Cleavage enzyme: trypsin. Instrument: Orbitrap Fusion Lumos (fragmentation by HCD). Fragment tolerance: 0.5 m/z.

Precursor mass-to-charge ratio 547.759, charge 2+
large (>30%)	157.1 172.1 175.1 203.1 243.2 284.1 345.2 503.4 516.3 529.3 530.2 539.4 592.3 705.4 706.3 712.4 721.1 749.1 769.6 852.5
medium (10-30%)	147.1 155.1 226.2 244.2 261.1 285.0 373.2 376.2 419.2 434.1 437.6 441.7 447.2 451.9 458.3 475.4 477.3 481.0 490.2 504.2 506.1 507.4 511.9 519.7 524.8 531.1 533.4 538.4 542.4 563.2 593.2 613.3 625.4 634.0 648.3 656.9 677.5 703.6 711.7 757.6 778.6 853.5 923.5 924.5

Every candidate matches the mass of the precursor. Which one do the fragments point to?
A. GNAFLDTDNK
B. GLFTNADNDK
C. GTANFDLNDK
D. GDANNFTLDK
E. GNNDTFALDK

Which one? A, GNAFLDTDNK. Matched b and y ions stand at 12 for A, 6 for B, 3 for C, 3 for D and 5 for E.

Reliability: 99%
Peak identities: y1 (147.1), b2-17 (155.1), b2 (172.1), b3-17 (226.2), b3 (243.2), y2 (261.1), b4-17 (373.2), y3 (376.2), y4 (477.3), b5 (503.4), b5 iso1 (504.2), y5 (592.3), y5 iso1 (593.2), y6 (705.4), y6 iso1 (706.3), y7 (852.5), y7 iso1 (853.5), y8 (923.5), y8 iso1 (924.5)